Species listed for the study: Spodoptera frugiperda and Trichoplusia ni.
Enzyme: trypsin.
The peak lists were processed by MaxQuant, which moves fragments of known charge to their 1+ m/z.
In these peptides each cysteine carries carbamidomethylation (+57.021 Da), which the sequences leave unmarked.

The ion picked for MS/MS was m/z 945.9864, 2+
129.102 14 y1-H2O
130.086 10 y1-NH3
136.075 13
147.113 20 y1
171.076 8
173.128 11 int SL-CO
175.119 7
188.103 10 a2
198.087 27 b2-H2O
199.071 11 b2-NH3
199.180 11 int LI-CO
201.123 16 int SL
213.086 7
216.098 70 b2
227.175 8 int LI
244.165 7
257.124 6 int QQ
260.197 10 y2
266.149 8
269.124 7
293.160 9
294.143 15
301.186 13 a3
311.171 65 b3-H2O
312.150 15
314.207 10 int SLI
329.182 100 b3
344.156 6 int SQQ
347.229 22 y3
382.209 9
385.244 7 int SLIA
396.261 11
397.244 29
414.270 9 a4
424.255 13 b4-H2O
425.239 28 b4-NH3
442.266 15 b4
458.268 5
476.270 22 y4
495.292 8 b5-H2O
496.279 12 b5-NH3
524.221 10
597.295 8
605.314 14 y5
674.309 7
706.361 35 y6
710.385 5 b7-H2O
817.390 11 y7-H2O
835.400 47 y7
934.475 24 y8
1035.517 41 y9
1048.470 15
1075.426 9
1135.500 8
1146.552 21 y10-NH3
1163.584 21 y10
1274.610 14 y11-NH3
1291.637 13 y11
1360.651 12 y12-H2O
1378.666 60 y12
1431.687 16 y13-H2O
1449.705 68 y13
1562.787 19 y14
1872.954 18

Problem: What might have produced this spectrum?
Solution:
1) QSLIASQQTVETEESLK, 99%

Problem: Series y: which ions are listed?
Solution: y1, y2, y3, y4, y5, y6, y7, y8, y9, y10, y11, y12, y13 and y14.

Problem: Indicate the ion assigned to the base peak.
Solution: m/z 329.182 is identified as b3, representing the first 3 residues (QSL), charge 1+.